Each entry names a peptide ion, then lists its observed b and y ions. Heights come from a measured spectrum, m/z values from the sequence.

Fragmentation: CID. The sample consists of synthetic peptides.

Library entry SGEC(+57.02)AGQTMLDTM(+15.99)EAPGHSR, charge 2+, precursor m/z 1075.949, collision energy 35
399.21 : 4% = y3
456.23 : 4% = y4
505.17 : 6% = b5
553.28 : 100% = y5
624.32 : 30% = y6
690.25 : 8% = b7
753.36 : 12% = y7
791.30 : 8% = b8
823.87 : 10% = y15^2+
859.39 : 4% = y16^2+
900.40 : 10% = y8
922.34 : 8% = b9
939.40 : 16% = y17^2+
1001.45 : 48% = y9
1003.92 : 8% = y18^2+
1032.43 : 8% = y19^2+
1035.42 : 46% = b10
1116.47 : 36% = y10
1150.45 : 24% = b11
1229.56 : 30% = y11
1251.50 : 2% = b12
1360.60 : 22% = y12
1398.53 : 8% = b13
1461.65 : 28% = y13
1527.58 : 10% = b14
1589.70 : 2% = y14
1598.61 : 26% = b15
1646.73 : 8% = y15
1889.75 : 8% = b18
1976.78 : 2% = b19

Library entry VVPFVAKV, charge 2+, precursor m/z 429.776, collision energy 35
199.14 : 25% = b2
330.71 : 100% = y6^2+
371.24 : 7% = b7^2+
613.37 : 2% = b6
660.41 : 73% = y6
741.47 : 6% = b7

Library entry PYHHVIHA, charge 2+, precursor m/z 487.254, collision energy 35
227.11 : 12% = y2
261.12 : 4% = b2
268.12 : 1% = b4^2+
288.67 : 3% = y5^2+
317.66 : 6% = b5^2+
340.20 : 7% = y3
357.20 : 27% = y6^2+
374.20 : 4% = b6^2+
398.18 : 14% = b3
439.27 : 19% = y4
442.73 : 100% = b7^2+
535.24 : 4% = b4
576.33 : 17% = y5
634.31 : 6% = b5
713.38 : 19% = y6
747.39 : 15% = b6
884.45 : 1% = b7

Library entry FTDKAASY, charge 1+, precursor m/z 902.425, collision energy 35
340.15 : 2% = y3
364.15 : 6% = b3
492.25 : 28% = b4
539.28 : 12% = y5
563.28 : 56% = b5
634.32 : 100% = b6
654.31 : 12% = y6
721.35 : 92% = b7
755.36 : 2% = y7

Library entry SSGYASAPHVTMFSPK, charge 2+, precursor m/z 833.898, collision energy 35
244.17 : 1% = y2
331.20 : 3% = y3
395.16 : 2% = b4
429.69 : 5% = b9^2+
466.19 : 3% = b5
473.74 : 1% = y8^2+
478.27 : 7% = y4
522.27 : 5% = y9^2+
553.23 : 3% = b6
601.31 : 3% = y11^2+
609.31 : 4% = y5
624.26 : 5% = b7
636.82 : 8% = y12^2+
710.35 : 14% = y6
718.36 : 5% = y13^2+
746.87 : 11% = y14^2+
790.38 : 2% = y15^2+
809.42 : 4% = y7
858.37 : 2% = b9
946.48 : 3% = y8
957.44 : 8% = b10
1043.53 : 100% = y9
1058.49 : 3% = b11
1114.57 : 18% = y10
1189.53 : 2% = b12
1201.60 : 28% = y11
1272.64 : 12% = y12
1336.60 : 6% = b13
1423.63 : 5% = b14

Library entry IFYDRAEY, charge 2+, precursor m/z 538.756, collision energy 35
182.08 : 9% = y1
261.16 : 30% = b2
311.12 : 1% = y2
408.68 : 3% = y6^2+
424.22 : 3% = b3
448.22 : 12% = b7^2+
482.21 : 8% = y7^2+
653.29 : 11% = y5
695.35 : 2% = b5
766.39 : 5% = b6
816.35 : 100% = y6
895.43 : 26% = b7
963.42 : 8% = y7

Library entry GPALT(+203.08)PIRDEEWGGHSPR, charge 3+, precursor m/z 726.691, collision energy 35
226.12 : 5% = b3
248.63 : 5% = y4^2+
272.17 : 7% = y2
277.15 : 4% = y5^2+
305.66 : 5% = y6^2+
339.20 : 9% = b4
359.20 : 14% = y3
398.70 : 25% = y7^2+
463.22 : 10% = y8^2+
496.26 : 7% = y4
527.74 : 14% = y9^2+
553.28 : 12% = y5
585.25 : 3% = y10^2+
610.31 : 30% = y6
627.32 : 4% = b10^2+
663.30 : 20% = y11^2+
691.84 : 5% = b11^2+
719.84 : 1% = y12^2+
740.38 : 5% = b6
768.37 : 89% = y13^2+
796.38 : 28% = y7
841.90 : 1% = b14^2+
853.47 : 6% = b7
910.43 : 42% = b15^2+
920.43 : 100% = y14^2+
925.43 : 9% = y8
953.95 : 15% = b16^2+
976.98 : 34% = y15^2+
1009.57 : 2% = b8
1012.50 : 30% = y16^2+
1054.47 : 10% = y9
1124.59 : 7% = b9
1169.50 : 3% = y10
1253.64 : 5% = b10
1382.68 : 6% = b11
1568.76 : 1% = b12

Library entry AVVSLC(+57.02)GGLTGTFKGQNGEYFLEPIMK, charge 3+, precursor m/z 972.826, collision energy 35
357.21 : 3% = b4
391.24 : 1% = y3
470.30 : 5% = b5
488.29 : 35% = y4
520.78 : 2% = y8^2+
585.30 : 3% = y9^2+
613.81 : 8% = y10^2+
617.33 : 13% = y5
630.33 : 8% = b6
670.83 : 7% = y11^2+
687.35 : 10% = b7
696.37 : 4% = b14^2+
724.88 : 6% = b15^2+
730.42 : 17% = y6
734.86 : 4% = y12^2+
744.37 : 8% = b8
788.91 : 19% = b16^2+
827.42 : 25% = y14^2+
845.93 : 15% = b17^2+
857.45 : 27% = b9
874.44 : 16% = b18^2+
877.49 : 35% = y7
900.95 : 20% = y15^2+
938.96 : 33% = b19^2+
951.48 : 57% = y16^2+
958.50 : 34% = b10
979.99 : 2% = y17^2+
1015.52 : 14% = b11
1020.50 : 23% = b20^2+
1040.55 : 33% = y8
1087.05 : 10% = y19^2+
1094.03 : 24% = b21^2+
1115.56 : 29% = y20^2+
1116.57 : 28% = b12
1144.07 : 56% = y21^2+
1150.57 : 20% = b22^2+
1169.59 : 9% = y9
1215.09 : 17% = b23^2+
1224.09 : 100% = y22^2+
1226.61 : 22% = y10
1263.64 : 8% = b13
1280.63 : 21% = y23^2+
1324.15 : 16% = y24^2+
1340.66 : 18% = y11
1373.68 : 18% = y25^2+
1385.68 : 6% = b26^2+
1391.74 : 2% = b14
1423.22 : 2% = y26^2+
1525.74 : 4% = y13
1576.82 : 4% = b16
1800.90 : 2% = y15

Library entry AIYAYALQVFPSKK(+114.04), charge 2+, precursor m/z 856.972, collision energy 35
261.16 : 8% = y1
348.19 : 4% = b3
389.25 : 10% = y2
419.23 : 9% = b4
474.27 : 3% = y7^2+
476.28 : 9% = y3
530.81 : 1% = y8^2+
566.33 : 7% = y9^2+
573.34 : 100% = y4
582.29 : 10% = b5
647.86 : 7% = y10^2+
653.33 : 20% = b6
683.38 : 8% = y11^2+
720.40 : 81% = y5
726.90 : 7% = b13^2+
764.91 : 18% = y12^2+
766.41 : 27% = b7
819.47 : 43% = y6
821.45 : 12% = y13^2+
894.47 : 13% = b8
947.53 : 16% = y7
993.54 : 47% = b9
1060.61 : 18% = y8
1131.65 : 19% = y9
1140.61 : 39% = b10
1237.66 : 2% = b11
1294.72 : 9% = y10
1324.69 : 2% = b12
1365.75 : 2% = y11
1452.79 : 5% = b13

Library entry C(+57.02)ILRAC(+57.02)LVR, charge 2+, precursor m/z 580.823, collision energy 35
175.12 : 25% = y1
272.16 : 12% = b4^2+
274.19 : 22% = y2
387.27 : 23% = y3
444.27 : 16% = y7^2+
493.77 : 6% = b8^2+
500.81 : 9% = y8^2+
543.31 : 19% = b4
547.30 : 17% = y4
614.34 : 6% = b5
618.34 : 52% = y5
774.44 : 22% = y6
887.52 : 44% = y7
986.53 : 100% = b8

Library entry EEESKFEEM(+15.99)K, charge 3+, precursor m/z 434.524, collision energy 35
276.62 : 2% = y4^2+
294.15 : 1% = y2
350.15 : 9% = y5^2+
414.20 : 24% = y6^2+
423.19 : 100% = y3
457.72 : 60% = y7^2+
504.71 : 1% = b8^2+
522.24 : 55% = y8^2+
552.23 : 10% = y4
578.23 : 1% = b9^2+
586.76 : 3% = y9^2+
699.30 : 2% = y5

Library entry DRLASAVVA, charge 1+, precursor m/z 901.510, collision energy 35
614.33 : 3% = b6
713.39 : 8% = b7
786.48 : 100% = y8
812.46 : 16% = b8

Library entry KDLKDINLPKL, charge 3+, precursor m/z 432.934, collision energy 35
132.10 : 6% = y1
244.13 : 2% = b2
260.20 : 4% = y2
292.69 : 2% = y5^2+
300.67 : 2% = b5^2+
349.23 : 11% = y6^2+
357.21 : 43% = b3
406.75 : 1% = y7^2+
414.23 : 2% = b7^2+
470.33 : 22% = y4
485.31 : 4% = b4
519.30 : 10% = b9^2+
527.34 : 18% = y9^2+
583.35 : 59% = b10^2+
584.38 : 100% = y5
600.34 : 2% = b5
697.46 : 5% = y6
713.42 : 2% = b6
812.49 : 7% = y7
827.46 : 1% = b7
940.58 : 7% = y8

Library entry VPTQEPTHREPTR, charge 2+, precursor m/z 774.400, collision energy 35
298.18 : 6% = b3
373.22 : 76% = y3
426.23 : 18% = b4
497.26 : 82% = y8^2+
502.26 : 21% = y4
555.28 : 70% = b5
561.79 : 3% = y9^2+
625.82 : 6% = y10^2+
636.82 : 21% = b11^2+
676.34 : 48% = y11^2+
687.34 : 6% = b12^2+
724.87 : 58% = y12^2+
753.38 : 21% = b7
795.42 : 6% = y6
890.44 : 18% = b8
896.47 : 3% = y7
993.52 : 55% = y8
1046.54 : 21% = b9
1175.58 : 100% = b10
1250.62 : 12% = y10
1351.67 : 9% = y11
1373.68 : 18% = b12